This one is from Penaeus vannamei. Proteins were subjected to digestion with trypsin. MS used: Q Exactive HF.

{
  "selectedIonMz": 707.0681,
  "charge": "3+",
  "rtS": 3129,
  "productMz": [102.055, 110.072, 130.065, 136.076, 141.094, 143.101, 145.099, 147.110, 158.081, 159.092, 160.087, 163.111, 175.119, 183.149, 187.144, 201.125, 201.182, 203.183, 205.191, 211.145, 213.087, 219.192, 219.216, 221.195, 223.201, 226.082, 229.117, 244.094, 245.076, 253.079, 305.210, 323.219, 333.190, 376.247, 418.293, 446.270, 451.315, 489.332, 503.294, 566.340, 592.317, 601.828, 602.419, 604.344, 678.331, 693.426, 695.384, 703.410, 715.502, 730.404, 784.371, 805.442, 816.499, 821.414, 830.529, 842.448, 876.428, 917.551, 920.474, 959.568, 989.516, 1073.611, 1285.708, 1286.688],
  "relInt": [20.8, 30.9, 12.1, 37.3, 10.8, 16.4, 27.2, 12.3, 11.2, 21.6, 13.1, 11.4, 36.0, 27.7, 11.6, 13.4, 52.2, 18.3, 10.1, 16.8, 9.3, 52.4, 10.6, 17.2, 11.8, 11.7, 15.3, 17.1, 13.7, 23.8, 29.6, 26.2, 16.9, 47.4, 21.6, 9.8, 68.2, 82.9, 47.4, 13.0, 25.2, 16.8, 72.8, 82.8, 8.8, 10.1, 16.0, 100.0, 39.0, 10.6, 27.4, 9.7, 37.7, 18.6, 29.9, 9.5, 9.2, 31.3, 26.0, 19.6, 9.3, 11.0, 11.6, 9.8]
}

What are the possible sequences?
[iTRAQ8plex]-AIILDENETIVTGIASR
Conf.: 99%

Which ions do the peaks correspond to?
imm. E at 102.055, y1 at 175.119, VT internal at 201.125, EN-H2O internal at 226.082, LD internal at 229.117, EN internal at 244.094, DE internal at 245.076, y3 at 333.190, b1 at 376.247, y4 at 446.270, b2 at 489.332, y5 at 503.294, b3 at 602.419, y6 at 604.344, y7 at 703.410, b4 at 715.502, y8 at 816.499, b5 at 830.529, y9 at 917.551, b6 at 959.568, b7 at 1073.611, b9-H2O at 1285.708, b9-NH3 at 1286.688

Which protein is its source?
Dynein heavy chain, cytoplasmic (C7M84_025389, A0A3R7PSP3), residues 1640 to 1656.

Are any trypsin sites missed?
It has none.